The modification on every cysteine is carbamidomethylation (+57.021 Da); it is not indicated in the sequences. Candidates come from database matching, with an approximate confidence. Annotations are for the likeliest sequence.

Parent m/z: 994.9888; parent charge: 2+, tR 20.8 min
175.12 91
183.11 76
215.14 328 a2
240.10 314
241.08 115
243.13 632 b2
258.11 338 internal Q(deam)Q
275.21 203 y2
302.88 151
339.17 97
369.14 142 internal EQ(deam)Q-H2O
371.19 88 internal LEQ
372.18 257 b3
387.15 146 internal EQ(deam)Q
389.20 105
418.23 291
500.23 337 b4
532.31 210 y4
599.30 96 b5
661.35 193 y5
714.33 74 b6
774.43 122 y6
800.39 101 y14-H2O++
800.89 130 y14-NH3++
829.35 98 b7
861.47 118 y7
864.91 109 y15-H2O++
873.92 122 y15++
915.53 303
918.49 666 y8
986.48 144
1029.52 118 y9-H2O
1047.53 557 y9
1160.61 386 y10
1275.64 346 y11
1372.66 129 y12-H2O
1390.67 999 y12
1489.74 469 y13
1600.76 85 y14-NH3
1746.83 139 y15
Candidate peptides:
  LEQ(deam)QVDDLEGSLEQEKK: 80%
  LEQQ(deam)VDDLEGSLEQEKK: 15%
The doubt is over which residue is modified.

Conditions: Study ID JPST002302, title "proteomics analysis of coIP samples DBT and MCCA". Sample: Mus musculus. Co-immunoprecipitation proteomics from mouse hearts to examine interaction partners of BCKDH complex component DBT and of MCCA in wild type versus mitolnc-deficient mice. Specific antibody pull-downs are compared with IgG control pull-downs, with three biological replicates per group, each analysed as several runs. The sample: genotype: wild type; treatment: anti-MCCA antibody pull-down. Enzyme used for proteolysis: trypsin. Instrument and fragmentation method: Q Exactive, HCD.